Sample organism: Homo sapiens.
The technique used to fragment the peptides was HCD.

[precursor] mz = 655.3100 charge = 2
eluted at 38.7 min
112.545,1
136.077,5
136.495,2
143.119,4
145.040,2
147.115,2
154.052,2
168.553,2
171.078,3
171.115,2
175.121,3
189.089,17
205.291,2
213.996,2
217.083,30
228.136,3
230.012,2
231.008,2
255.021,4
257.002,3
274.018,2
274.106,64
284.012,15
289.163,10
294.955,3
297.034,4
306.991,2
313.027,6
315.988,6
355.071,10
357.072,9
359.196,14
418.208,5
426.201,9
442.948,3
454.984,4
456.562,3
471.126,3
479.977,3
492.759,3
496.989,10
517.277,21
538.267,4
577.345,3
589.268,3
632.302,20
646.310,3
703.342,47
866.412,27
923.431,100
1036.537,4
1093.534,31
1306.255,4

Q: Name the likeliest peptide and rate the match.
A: SEGLGYADVENR - confident, 99%

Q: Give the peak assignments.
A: 175.121 (y1); 289.163 (y2); 418.208 (y3); 517.277 (y4); 632.302 (y5); 703.342 (y6); 866.412 (y7); 923.431 (y8); 1093.534 (y10); 217.083 (b2); 274.106 (b3); 538.267 (y10-H2O²⁺); 426.201 (b5-H2O); 589.268 (b6-H2O); 189.089 (a2); 646.310 (parent-H2O²⁺); 143.119 (int(GL-CO)); 171.115 (int(GL)); 228.136 (int(GLG)); 136.077 (immonium Y)